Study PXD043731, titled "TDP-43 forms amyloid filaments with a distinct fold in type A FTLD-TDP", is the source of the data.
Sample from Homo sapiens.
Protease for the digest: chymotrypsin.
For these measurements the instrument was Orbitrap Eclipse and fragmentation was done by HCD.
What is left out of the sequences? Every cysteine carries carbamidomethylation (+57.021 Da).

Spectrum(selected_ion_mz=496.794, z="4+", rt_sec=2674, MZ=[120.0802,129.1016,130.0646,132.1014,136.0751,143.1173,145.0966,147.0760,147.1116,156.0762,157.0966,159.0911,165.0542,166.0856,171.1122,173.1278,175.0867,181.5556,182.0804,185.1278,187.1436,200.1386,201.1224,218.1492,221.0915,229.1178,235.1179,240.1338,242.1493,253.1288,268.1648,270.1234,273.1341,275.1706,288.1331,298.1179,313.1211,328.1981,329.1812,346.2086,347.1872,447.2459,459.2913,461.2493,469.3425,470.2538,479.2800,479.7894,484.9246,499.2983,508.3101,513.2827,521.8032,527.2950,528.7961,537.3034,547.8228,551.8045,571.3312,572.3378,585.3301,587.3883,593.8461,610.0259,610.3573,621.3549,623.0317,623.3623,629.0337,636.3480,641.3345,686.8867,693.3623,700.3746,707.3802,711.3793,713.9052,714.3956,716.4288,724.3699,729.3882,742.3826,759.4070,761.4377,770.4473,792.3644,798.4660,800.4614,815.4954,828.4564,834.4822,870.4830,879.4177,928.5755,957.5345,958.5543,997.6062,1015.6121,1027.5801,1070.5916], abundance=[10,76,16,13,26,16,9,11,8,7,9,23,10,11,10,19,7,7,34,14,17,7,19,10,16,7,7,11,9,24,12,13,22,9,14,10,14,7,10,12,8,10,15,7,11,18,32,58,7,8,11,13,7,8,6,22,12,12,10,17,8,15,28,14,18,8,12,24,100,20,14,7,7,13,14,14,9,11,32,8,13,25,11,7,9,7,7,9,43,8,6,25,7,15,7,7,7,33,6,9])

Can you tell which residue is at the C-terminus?
Lysine (K).

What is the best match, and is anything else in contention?
#1 VGIARDQTKSIVEKIQAK (99%)

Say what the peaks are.
129.10,a2
147.11,y1
157.10,b2
200.14,y2-H2O
201.12,y2-NH3
218.15,y2
242.15,int(GIA)
328.20,y3-H2O
329.18,y3-NH3
346.21,y3
459.29,y4
499.30,y9-H2O 2+
508.31,y9 2+
528.80,b10 2+
572.34,y15 3+
585.33,b11 2+
587.39,y5
610.03,y16 3+
610.36,y16 3+ isotope
629.03,y17 3+
716.43,y6
798.47,y7-NH3
815.50,y7
928.58,y8
997.61,y9-H2O
1015.61,y9

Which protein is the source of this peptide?
Reticulon-3 (RTN3, O95197), residues 1005 to 1022.